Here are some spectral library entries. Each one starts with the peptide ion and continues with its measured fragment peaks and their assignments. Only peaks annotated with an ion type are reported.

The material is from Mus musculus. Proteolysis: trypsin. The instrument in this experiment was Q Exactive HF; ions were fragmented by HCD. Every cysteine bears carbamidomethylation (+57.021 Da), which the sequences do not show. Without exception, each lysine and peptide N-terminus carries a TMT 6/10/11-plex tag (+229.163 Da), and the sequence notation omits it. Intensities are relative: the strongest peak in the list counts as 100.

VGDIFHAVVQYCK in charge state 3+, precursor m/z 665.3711
120.081(33) <Imm-F>, 181.109(7) <int HA-CO>, 209.104(9) <int HA>, 228.135(3) <int VQ>, 230.171(42) <cleaved tag>, 329.239(5) <b1>,
376.276(22) <y1>, 449.753(20) <b6++>, 485.272(2) <b7++>, 501.287(79) <b3>, 536.307(28) <y2>, 586.375(3) <a4>,
614.372(54) <b4>, 699.371(24) <y3>, 733.445(19) <a5>, 761.440(100) <b5>, 810.401(3) <y4-NH3>, 827.427(8) <y4>,
926.498(4) <y5>, 969.535(2) <b7>
Chance of being right: 99%